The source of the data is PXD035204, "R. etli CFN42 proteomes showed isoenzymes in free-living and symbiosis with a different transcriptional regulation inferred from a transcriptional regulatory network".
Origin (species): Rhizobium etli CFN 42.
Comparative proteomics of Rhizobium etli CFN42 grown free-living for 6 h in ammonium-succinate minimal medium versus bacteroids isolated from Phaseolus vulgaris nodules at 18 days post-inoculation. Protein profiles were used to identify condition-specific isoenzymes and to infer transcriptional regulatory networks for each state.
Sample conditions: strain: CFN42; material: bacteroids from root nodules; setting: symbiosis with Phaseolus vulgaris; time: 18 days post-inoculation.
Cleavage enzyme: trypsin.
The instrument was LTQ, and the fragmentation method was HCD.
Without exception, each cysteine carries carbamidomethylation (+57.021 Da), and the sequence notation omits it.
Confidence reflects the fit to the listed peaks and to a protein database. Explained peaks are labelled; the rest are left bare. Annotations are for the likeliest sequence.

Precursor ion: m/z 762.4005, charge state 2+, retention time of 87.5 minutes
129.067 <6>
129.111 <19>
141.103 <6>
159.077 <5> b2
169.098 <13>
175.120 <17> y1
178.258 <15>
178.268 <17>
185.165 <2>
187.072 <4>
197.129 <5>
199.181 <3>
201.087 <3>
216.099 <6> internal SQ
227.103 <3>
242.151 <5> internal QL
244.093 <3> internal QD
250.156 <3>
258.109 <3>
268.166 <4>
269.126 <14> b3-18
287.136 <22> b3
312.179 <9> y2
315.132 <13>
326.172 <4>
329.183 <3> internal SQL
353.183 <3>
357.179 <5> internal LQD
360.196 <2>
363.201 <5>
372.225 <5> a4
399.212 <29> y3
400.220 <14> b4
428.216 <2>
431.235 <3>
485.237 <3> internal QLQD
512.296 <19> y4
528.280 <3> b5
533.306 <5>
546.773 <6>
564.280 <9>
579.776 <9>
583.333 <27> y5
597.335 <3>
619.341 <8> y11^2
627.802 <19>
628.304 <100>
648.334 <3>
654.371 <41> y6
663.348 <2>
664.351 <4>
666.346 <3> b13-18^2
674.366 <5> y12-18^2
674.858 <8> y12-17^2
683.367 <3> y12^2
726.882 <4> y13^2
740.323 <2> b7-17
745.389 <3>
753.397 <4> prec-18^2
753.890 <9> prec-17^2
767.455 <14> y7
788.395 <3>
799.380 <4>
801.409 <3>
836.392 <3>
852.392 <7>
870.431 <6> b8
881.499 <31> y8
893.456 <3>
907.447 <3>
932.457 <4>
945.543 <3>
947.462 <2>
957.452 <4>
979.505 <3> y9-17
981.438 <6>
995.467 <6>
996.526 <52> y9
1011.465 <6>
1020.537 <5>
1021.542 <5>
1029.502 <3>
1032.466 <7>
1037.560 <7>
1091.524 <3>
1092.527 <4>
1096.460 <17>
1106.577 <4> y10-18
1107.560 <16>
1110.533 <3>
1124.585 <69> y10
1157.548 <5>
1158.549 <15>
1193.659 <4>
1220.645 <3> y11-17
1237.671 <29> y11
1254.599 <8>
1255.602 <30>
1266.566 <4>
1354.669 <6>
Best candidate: ASQLQDNLAALSHR - 0.99
Modifications: none; Elemental formula: C63H106N22O22; Calculated monoisotopic mass: 1522.7852 Da; Cleavages seen: 13 of 13; Protein: Probable voltage-gated potassium channel beta subunit protein (RHE_CH01950, Q2K8V0); Residues: 291-304; Order not shown by the fragments: none